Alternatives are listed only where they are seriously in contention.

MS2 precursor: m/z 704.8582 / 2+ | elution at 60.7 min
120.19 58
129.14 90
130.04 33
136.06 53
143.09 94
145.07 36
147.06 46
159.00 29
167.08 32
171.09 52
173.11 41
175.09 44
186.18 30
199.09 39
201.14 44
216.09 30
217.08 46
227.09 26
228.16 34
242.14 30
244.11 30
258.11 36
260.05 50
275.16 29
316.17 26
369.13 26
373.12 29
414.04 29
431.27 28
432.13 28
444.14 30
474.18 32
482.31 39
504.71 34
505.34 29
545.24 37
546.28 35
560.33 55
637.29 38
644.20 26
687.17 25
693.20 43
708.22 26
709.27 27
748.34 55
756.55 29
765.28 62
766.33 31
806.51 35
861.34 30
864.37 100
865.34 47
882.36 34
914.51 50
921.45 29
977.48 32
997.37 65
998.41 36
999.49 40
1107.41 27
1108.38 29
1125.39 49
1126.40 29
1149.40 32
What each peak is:
175.09: y1
474.18: y4
637.29: y5
765.28: y6
864.37: y7
977.48: y8
173.11: b2
260.05: b3
432.13: b4
545.24: b5
644.20: b6
414.04: b4-H2O
145.07: a2
136.06: Imm-Y
766.33: y6 iso1
865.34: y7 iso1
Candidate peptides:
1. TASD(cam)IVQYALDR | 85%
PTMs: carbamidomethylation on D4; Elemental formula: C60H97N17O22; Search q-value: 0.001; From protein: protein disulfide-isomerase (A0A913WX66); Protein positions: 255-266; Precursor neutral mass: 1407.702 Da

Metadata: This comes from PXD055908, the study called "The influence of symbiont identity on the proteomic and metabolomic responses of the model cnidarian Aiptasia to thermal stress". Derived from Exaiptasia diaphana. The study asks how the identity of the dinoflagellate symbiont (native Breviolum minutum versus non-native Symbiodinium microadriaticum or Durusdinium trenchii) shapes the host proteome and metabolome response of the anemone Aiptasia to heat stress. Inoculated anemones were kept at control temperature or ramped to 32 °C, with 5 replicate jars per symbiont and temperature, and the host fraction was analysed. Protein cleavage by trypsin. The fragmentation method was HCD, and the measurements were made on Orbitrap Fusion Lumos. Fragment masses are of low resolution, good to about 0.5 m/z.